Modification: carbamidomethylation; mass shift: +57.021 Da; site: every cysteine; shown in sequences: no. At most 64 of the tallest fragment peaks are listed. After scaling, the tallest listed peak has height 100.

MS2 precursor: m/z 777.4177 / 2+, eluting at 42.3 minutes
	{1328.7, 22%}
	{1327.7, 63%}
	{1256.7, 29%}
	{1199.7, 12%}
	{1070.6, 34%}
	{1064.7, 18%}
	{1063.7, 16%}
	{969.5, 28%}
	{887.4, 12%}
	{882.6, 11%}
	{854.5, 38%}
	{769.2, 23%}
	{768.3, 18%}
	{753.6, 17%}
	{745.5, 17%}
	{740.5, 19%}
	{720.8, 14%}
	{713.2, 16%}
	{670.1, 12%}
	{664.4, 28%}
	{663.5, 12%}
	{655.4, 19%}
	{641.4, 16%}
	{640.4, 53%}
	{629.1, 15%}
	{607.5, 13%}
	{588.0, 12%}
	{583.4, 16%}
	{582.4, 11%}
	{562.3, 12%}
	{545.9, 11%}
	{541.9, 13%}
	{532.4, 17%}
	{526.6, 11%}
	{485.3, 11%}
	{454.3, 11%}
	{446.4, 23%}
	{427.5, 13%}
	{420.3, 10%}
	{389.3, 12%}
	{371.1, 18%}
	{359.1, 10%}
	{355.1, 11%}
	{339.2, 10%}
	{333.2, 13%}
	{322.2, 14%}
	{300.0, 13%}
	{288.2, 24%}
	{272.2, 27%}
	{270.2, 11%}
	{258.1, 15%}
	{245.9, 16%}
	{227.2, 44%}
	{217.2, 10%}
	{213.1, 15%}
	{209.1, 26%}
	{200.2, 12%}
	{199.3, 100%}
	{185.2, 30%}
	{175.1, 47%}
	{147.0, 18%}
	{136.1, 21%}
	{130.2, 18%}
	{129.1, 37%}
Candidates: {"LIAGETDTIGHLSAR": "99%"}
Modifications: none
Chemical formula: C66H112N20O23
Precursor error: -0.0 ppm
Intensity explained: 46%
From protein: Exodeoxyribonuclease 7 large subunit (xseA, I7FRU4)
Position in protein: 337-351
Taxon: Mycolicibacterium smegmatis
Observed mass: 1552.821 Da
Labelled peaks:
* 175.1 = y1
* 199.3 = a2
* 227.2 = b2
* 333.2 = y3
* 446.4 = y4
* 485.3 = y9++
* 583.4 = y5
* 629.1 = y12++
* 640.4 = y6
* 641.4 = y6 13C
* 664.4 = y13++
* 753.6 = y7
* 854.5 = y8
* 969.5 = y9
* 1070.6 = y10
* 1199.7 = y11
* 1256.7 = y12
* 1327.7 = y13
* 1328.7 = y13 13C

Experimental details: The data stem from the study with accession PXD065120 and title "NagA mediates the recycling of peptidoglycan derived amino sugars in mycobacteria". The sample material stems from Mycolicibacterium smegmatis. Cells grown in 7H9 to OD600 0.8, lysed by lysozyme, bead-beating and sonication; proteins run briefly on SDS-PAGE, in-gel trypsin digestion; nanoLC on Orbitrap Fusion, HCD, label-free. Experimental condition: material: whole cells; medium: Middlebrook 7H9; time: mid-exponential phase (OD600 0.8); genotype: wild type. The protein sample was treated with trypsin for digestion. The instrument was Orbitrap Fusion. MS2 resolution: low (0.5 m/z tolerance).